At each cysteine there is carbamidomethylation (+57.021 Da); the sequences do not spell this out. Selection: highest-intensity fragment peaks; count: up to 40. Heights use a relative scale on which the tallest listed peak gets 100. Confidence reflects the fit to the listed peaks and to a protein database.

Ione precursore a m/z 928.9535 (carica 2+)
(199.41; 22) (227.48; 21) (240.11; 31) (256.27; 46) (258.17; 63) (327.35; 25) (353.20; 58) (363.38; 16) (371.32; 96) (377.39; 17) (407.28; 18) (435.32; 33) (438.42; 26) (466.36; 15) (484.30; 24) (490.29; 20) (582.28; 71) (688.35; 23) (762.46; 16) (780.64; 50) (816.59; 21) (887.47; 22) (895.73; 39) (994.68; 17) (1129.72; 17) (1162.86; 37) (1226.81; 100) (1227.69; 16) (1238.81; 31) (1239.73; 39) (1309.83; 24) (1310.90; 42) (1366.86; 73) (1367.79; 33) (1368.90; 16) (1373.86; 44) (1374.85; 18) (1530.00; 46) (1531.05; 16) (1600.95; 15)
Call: EQLIFPEITYDM(+15.99)VDK, probability 0.90
Modified residues: oxidation on M12; Intensity explained: 39%; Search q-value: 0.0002; From protein: Large ribosomal subunit protein uL5 (rplE, Q9RXJ0); Position in protein: 134-148; Protein's organism: Deinococcus radiodurans; Precursor neutral mass: 1855.892 Da
Marked peaks:
* 1226.81 = y10
* 371.32 = b3
* 258.17 = b2
* 353.20 = b3-H2O
* 1373.86 = y11
* 240.11 = b2-H2O
* 484.30 = b4
* 887.47 = y7
* 490.29 = y4-H2O
* 1374.85 = y11 13C
* 1129.72 = y9
* 1227.69 = y10 13C
* 466.36 = b4-H2O

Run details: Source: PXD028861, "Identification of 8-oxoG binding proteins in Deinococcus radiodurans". The specimen is from Deinococcus radiodurans R1 = ATCC 13939 = DSM 20539. Conditions of this sample: strain: R1 (ATCC 13939); material: whole-cell lysate; genotype: wild type; treatment: 8-oxoG-modified RNA bait; medium: TGY; time: harvested at OD600 0.8; extract: RNA affinity pull-down eluate. Proteins were digested with trypsin. Peptides were fragmented with HCD. The fragment scans are low resolution (about ±0.5 m/z).